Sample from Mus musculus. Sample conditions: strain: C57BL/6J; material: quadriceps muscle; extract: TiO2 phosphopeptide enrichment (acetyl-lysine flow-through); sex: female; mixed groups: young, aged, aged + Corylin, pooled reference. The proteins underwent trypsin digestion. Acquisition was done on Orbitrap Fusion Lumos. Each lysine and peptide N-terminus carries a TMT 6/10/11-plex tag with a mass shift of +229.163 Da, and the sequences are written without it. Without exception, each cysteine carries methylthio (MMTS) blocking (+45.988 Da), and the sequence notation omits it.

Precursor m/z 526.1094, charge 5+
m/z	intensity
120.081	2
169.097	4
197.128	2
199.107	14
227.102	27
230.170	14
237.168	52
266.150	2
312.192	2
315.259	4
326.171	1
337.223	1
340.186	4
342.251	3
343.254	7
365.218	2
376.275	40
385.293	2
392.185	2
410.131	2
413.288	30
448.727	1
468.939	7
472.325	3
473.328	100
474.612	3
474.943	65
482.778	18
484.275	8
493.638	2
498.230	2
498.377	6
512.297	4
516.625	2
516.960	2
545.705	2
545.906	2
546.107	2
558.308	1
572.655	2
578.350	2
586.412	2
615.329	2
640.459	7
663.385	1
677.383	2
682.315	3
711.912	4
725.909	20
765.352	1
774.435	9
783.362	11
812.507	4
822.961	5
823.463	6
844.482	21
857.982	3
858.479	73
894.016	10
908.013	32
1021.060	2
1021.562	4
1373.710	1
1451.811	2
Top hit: IAIITQ[-17.0265]REESPPPAVPEIPK
Reliability: fair
Neutral mass: 2625.511 Da
Ion assignments: y2 at 473.328, b14(2+) at 858.479, y2(2+) at 237.168, y1 at 376.275, b15(2+) at 908.013, internal PE at 227.102, b11(2+) at 725.909, whole tag at 230.170, internal PE-CO at 199.107, b12(2+) at 774.435, b1 at 343.254, b4 at 640.459, b13(2+)+i at 823.463, b13(2+) at 822.961, internal PA at 169.097, y5 at 812.507, internal PEI at 340.186, b17(2+)+i at 1021.562, a1 at 315.259, b17(2+) at 1021.060, internal PPA at 266.150, internal TQ[-17.0265]RE at 498.230, b10(2+) at 677.383, internal PPAV at 365.218, y3 at 586.412, internal VP at 197.128, internal ITQ[-17.0265] at 326.171